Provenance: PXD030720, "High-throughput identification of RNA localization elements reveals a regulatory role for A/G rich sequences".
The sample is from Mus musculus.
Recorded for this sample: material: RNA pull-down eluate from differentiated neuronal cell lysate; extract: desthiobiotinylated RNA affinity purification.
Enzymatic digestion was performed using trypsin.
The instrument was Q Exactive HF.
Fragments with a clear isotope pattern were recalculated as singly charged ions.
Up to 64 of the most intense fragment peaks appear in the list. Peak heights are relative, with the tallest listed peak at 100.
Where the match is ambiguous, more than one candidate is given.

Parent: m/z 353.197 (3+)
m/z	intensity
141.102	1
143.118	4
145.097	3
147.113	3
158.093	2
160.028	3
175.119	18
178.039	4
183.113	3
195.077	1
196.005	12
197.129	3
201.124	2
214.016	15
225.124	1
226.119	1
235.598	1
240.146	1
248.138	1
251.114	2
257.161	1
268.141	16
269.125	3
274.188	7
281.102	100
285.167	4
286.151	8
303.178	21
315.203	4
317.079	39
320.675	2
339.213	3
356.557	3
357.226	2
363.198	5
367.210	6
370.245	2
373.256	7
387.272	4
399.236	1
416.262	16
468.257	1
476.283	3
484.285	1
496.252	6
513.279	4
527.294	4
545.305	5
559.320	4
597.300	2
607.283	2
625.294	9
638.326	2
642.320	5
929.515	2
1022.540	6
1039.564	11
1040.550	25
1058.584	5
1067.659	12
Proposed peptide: QRVEELQR (secure, 99%)
Chemical formula: C43H76N16O15
Theoretical neutral mass: 1056.5676 Da
Explained intensity: 29%
Cleavages seen: 6 of 7
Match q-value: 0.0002
From protein: Oxysterol-binding protein-related protein 6 (Osbpl6, Q8BXR9)
Precursor neutral mass: 1056.569 Da
Peaks accounted for:
141.102	1	?
143.118	4	?
145.097	3	?
147.113	3	?
158.093	2	y1-NH3
160.028	3	?
175.119	18	y1
178.039	4	?
183.113	3	?
195.077	1	?
196.005	12	?
197.129	3	?
201.124	2	?
214.016	15	?
225.124	1	?
226.119	1	?
235.598	1	?
240.146	1	?
248.138	1	b4-H2O++
251.114	2	?
257.161	1	?
268.141	16	b2-NH3
269.125	3	?
274.188	7	?
281.102	100	?
285.167	4	b2
286.151	8	y2-NH3
303.178	21	y2
315.203	4	?
317.079	39	?
320.675	2	?
339.213	3	?
356.557	3	?
357.226	2	?
363.198	5	?
367.210	6	b3-NH3
370.245	2	?
373.256	7	?
387.272	4	?
399.236	1	y3-NH3
416.262	16	y3
468.257	1	?
476.283	3	?
484.285	1	?
496.252	6	b4-NH3
513.279	4	b4
527.294	4	y4-H2O
545.305	5	y4
559.320	4	?
597.300	2	?
607.283	2	?
625.294	9	b5-NH3
638.326	2	?
642.320	5	b5
929.515	2	y7
1022.540	6	?
1039.564	11	?
1040.550	25	?
1058.584	5	?
1067.659	12	?